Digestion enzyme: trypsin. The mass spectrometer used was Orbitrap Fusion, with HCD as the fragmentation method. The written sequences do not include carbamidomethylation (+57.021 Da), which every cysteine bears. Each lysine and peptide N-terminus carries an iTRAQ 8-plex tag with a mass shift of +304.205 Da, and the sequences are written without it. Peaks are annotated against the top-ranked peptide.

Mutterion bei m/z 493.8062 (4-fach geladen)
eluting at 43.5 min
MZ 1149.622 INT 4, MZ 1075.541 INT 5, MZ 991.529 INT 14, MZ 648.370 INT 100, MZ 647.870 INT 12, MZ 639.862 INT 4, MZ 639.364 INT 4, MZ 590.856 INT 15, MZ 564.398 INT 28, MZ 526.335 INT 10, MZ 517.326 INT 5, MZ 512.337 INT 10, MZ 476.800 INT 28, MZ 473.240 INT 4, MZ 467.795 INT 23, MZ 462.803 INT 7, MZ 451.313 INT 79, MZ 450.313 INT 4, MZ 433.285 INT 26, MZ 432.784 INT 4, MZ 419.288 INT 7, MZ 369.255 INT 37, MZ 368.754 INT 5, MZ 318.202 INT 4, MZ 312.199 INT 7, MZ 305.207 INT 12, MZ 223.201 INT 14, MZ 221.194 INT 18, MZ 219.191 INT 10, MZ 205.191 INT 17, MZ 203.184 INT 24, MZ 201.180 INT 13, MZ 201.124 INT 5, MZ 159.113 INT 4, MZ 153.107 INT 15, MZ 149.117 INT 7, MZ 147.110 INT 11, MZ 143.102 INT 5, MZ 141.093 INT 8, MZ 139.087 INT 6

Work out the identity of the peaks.
m/z 451.313: y1
m/z 564.398: y2
m/z 369.255: b1++
m/z 433.285: b2++
m/z 476.800: b3++
m/z 526.335: b4++
m/z 590.856: b5++
m/z 648.370: b6++
m/z 467.795: b3-H2O++
m/z 517.326: b4-H2O++
m/z 639.364: b6-H2O++
m/z 639.862: b6-NH3++
m/z 305.207: tag ion

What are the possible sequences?
KQSVEDILK
Reliability: secure